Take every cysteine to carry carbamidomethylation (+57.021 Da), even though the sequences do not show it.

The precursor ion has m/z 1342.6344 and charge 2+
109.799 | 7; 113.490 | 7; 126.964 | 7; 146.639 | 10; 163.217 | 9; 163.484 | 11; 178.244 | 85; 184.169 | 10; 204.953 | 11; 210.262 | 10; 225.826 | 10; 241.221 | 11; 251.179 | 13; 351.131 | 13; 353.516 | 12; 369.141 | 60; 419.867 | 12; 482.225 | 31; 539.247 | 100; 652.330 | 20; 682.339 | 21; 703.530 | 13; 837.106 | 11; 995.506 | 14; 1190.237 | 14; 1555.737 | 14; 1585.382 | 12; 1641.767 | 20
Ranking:
1) [Gln->pyro-Glu]-QEQLGIYEVSPEDFALAEFVDSSK (prob. 0.90)
Formula: C121H178N26O43 | Calculated monoisotopic mass: 2683.2541 Da | Share of listed intensity explained: 49% | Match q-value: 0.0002 | Protein: Na(+)-translocating NADH-quinone reductase subunit A (nqrA, A0A2M8TJM8) | Residues: 408-431 | Species: Prevotella intermedia | Order taken from the database: Q1-Q3, Y7-V9, S10-A15, L16-E18, F19-K24
Peak identities:
b5	539.247
b3	369.141
b4	482.225
y6	682.339
y15	1641.767
b6	652.330
y9	995.506
b3-H2O	351.131

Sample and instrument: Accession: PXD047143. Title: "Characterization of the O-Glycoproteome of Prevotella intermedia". The biological source of the sample is Prevotella intermedia ATCC 25611 = DSM 20706. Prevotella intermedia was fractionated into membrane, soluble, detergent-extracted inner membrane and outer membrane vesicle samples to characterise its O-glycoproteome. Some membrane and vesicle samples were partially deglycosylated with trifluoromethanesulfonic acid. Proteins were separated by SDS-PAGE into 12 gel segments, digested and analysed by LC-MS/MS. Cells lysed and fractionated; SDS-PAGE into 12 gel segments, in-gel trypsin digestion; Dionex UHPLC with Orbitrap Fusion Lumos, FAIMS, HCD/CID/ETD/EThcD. Conditions of this sample: strain: ATCC 25611. Protein cleavage by trypsin. MS instrument: Orbitrap Fusion Lumos.